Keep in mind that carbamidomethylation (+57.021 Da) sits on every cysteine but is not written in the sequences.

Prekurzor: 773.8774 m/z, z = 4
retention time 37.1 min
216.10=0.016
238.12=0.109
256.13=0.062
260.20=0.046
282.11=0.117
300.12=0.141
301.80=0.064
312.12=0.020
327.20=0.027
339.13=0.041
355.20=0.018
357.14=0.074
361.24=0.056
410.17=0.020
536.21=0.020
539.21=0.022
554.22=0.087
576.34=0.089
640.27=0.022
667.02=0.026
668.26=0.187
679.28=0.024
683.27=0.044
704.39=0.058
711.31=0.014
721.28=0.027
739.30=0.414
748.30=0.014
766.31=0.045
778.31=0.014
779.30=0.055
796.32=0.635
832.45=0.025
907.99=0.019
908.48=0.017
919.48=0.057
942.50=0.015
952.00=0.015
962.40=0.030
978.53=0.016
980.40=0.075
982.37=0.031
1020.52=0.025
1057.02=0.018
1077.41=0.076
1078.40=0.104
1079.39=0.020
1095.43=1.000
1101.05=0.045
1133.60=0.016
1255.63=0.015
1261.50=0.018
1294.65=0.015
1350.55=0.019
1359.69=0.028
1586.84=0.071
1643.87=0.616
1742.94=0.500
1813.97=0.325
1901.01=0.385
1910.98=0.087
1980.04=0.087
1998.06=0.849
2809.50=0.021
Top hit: [Acetyl]-ASESHNAGPSDPSAVGARPELTSQQSQTLK
Reliability: near certain, 99%
Close rivals: none found
Mods: acetylation on the N-terminus
Elemental formula: C127H206N40O50
Error: -0.0 ppm
Source protein: Uncharacterized protein (SMACR_01216, A0A8S8ZIA7)
Observed mass: 3091.480 Da
Annotated peaks:
  216.10 int SQ
  238.12 int PSA-H2O
  256.13 int PSA
  260.20 y2
  282.11 int PSD-H2O
  300.12 int PSD
  312.12 b3-H2O
  355.20 int PSAV
  357.14 int GPSD
  361.24 y3
  536.21 b5-H2O
  539.21 b11-H2O 2+
  554.22 b5
  576.34 y5
  640.27 b13 2+
  668.26 b6
  704.39 y6
  711.31 a7
  721.28 b7-H2O
  739.30 b7
  778.31 b8-H2O
  779.30 b8-NH3
  796.32 b8
  832.45 y7
  919.48 y8
  942.50 y18-NH3 2+
  962.40 b10-H2O
  980.40 b10
  1020.52 y9
  1077.41 b11-H2O
  1078.40 b11-NH3
  1095.43 b11
  1133.60 y10
  1261.50 b13-H2O
  1350.55 b14
  1359.69 y12
  1586.84 y14
  1643.87 y15
  1742.94 y16
  1813.97 y17
  1901.01 y18
  1980.04 y19-H2O
  1998.06 y19

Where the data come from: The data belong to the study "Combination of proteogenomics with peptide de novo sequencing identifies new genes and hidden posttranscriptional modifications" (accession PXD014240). The sample originates from Sordaria macrospora. The sample: strain: R19027 (wild type); genotype: wild type; genome: PRJNA391581; material: mycelium; time: 7 days; medium: BMM liquid medium; method: trypsin digestion, pH 8. Proteolysis was carried out with trypsin.